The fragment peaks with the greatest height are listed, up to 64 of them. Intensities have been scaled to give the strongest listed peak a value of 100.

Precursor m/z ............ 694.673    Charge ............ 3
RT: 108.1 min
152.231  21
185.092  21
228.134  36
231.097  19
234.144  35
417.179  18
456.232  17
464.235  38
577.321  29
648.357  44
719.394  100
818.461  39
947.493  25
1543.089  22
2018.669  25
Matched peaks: 234.144: y2 | 464.235: y4 | 577.321: y5 | 648.357: y6 | 719.394: y7 | 818.461: y8 | 228.134: b3 | 231.097: internal TE
Sequence: GAVADEFGWTTEVAALTESK - very likely, 90%
Modifications: none | Monoisotopic mass: 2080.9953 Da | Matched intensity: 70% | Bond coverage: 7 of 19 | Organism: Bacillus subtilis | Observed mass: 2080.997 Da | Order not shown by the fragments: G1-V3, A4-E12, T17-E18, S19-K20

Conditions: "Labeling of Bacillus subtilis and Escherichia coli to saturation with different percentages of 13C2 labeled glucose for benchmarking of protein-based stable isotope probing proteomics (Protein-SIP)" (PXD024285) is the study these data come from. The study covers Escherichia coli and Bacillus subtilis subsp. subtilis 6051-HGW. The sample: strain: ATCC 6051; material: cells; medium: Bacillus minimal medium with glucose; treatment: glucose-2-13C labeling; dose: 0% 13C2 glucose (natural abundance). For digestion, trypsin was used. Instrument: Q Exactive Plus, HCD.